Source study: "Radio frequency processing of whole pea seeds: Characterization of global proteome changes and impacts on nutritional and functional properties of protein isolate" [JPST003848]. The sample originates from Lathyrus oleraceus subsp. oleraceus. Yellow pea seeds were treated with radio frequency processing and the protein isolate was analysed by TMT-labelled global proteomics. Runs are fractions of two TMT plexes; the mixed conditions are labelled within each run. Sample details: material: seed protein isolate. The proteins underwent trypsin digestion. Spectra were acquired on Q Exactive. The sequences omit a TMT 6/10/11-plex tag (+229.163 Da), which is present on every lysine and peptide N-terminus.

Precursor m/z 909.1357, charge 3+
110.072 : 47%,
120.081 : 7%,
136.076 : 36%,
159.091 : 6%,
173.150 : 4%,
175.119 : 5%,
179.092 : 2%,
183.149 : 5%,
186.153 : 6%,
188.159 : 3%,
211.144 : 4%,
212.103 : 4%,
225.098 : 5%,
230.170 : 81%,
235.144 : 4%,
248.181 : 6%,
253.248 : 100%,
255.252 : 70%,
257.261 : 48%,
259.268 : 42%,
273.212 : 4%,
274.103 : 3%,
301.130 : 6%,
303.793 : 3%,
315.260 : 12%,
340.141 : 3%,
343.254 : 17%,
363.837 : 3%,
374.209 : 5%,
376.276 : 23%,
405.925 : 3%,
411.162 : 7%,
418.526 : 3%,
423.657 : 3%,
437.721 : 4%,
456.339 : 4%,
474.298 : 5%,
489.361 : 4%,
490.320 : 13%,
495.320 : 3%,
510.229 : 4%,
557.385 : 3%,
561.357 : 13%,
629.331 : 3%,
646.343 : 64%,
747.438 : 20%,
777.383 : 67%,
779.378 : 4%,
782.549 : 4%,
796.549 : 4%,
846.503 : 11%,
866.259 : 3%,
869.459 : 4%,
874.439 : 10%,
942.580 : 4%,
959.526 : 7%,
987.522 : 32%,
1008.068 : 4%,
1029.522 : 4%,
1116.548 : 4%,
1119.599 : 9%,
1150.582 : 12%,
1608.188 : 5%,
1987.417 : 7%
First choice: IMGDMPIYVGYHSADVWANK
Match probability: 0.99
Monoisotopic mass: 2724.3810 Da | Share of listed intensity explained: 57% | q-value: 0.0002 | From protein: 4-alpha-glucanotransferase (KIW84_052095, A0A9D5ABI3) | Organism: Pisum sativum | Order not fixed by the main ion series: G3-D4, V9-H12, S13-D15
Ions assigned: y1 +K 376.276, y2 +N 490.320, y3 +A 561.357, y4 +W 747.438, y5 +V 846.503, y8 +SAD 1119.599, b1 +I 343.254, b2 +M 474.298, b4 +GD 646.343, b5 +M 777.383, b6 +P 874.439, b7 +I 987.522, b8 +Y 1150.582, a1 315.260, a7 959.526, PI-28 internal 183.149, PI internal 211.144, HS internal 225.098, SAD internal 274.103, YH internal 301.130, PIY internal 374.209, HSAD internal 411.162, immonium H 110.072, immonium Y 136.076, immonium W 159.091, tag ion 230.170